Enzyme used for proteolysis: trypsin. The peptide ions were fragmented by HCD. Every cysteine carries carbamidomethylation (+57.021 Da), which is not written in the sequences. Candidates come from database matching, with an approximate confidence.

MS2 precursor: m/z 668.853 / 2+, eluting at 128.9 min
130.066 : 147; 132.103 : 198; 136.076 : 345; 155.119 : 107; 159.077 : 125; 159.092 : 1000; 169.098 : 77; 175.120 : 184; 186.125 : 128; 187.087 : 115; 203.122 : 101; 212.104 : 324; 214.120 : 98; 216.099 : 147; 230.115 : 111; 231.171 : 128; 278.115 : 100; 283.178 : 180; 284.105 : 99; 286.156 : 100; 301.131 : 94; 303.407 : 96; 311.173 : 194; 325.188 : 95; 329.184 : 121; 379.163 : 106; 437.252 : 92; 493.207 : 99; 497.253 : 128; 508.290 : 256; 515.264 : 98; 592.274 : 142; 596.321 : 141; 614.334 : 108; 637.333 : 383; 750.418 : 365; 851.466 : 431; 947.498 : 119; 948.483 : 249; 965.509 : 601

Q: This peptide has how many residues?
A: 12 amino acid residues.

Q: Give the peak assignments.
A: 132.10 y(1) +L; 231.17 y(2) +V; 230.12 b(3) +AGT; 329.18 b(4) +V; 515.26 b(5) +W; 614.33 b(6) +V; 212.10 b(3)-18; 311.17 b(4)-18; 497.25 b(5)-18; 596.32 b(6)-18; 379.16 internal-NTY; 493.21 internal-NTYN; 136.08 imm. Y; 159.09 imm. W

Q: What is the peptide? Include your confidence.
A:
1. AGTVWVNTYNVL | 0.99

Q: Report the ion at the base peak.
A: That's imm. W at m/z 159.092, in other words the immonium ion of tryptophan.